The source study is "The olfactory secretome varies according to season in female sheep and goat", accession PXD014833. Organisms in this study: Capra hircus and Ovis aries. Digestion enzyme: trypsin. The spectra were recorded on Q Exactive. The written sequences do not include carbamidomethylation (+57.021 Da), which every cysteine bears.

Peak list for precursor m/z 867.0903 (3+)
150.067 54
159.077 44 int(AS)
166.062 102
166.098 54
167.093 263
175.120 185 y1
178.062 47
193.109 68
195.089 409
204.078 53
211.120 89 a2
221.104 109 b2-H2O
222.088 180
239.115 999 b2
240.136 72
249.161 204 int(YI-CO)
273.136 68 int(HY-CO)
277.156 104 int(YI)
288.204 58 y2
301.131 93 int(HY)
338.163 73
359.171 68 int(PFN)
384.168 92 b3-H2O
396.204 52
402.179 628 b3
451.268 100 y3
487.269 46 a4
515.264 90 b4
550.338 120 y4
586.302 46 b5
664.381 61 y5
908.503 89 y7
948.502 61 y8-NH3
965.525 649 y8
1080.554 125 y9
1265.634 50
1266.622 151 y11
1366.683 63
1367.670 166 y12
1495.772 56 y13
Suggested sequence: THYIASSNTEKTGEN(+0.98)GPFNVYLR, probability 99%
Monoisotopic mass: 2598.2350 Da
Precursor mass error: +5.4 ppm
Matched intensity: 75%
Cleavages seen: 15 of 22
Measured neutral mass: 2598.249 Da
Residues whose order the peaks leave open: T1-H2, S6-E10, G13-E14, P17-F18